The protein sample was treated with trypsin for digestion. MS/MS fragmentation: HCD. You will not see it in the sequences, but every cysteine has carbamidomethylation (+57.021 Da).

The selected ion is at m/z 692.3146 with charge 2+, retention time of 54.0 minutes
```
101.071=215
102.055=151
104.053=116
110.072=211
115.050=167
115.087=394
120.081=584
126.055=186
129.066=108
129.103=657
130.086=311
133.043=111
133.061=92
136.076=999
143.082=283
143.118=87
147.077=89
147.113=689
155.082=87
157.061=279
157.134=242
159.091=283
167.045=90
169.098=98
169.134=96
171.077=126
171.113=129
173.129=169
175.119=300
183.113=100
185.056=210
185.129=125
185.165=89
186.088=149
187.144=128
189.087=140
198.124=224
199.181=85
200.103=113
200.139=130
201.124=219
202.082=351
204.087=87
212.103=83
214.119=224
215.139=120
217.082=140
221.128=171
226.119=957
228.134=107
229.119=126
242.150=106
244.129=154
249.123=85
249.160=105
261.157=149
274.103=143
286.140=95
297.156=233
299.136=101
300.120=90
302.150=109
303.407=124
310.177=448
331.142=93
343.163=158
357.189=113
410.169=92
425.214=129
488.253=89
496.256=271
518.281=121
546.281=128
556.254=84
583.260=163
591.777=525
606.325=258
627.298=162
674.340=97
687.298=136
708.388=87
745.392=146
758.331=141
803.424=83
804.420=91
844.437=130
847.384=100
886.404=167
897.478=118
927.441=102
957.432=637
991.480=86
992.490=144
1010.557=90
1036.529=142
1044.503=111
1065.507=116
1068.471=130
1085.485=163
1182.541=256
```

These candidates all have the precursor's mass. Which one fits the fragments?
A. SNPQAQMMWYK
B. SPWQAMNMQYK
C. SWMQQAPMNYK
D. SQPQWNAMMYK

A

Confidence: almost certain, 99%
What each peak is: immonium Y 136.076, y(1) 147.113, y(1)-H2O 129.103, y(7) 957.432, y(9)++ 591.777, y(2) 310.177, b(2) 202.082, y(1)-NH3 130.086, immonium W 159.091, y(3) 496.256, y(9) 1182.541, internal PQA 297.156, immonium Q 101.071, b(2)-NH3 185.056, y(6) 886.404, y(8) 1085.485, y(9)-NH3++ 583.260, y(4) 627.298, y(5) 758.331, internal PQAQMM 687.298, y(8)-NH3 1068.471, internal PQAQ 425.214, immonium M 104.053, b(3) 299.136, internal AQM 331.142, b(4)-NH3 410.169, internal PQAQM 556.254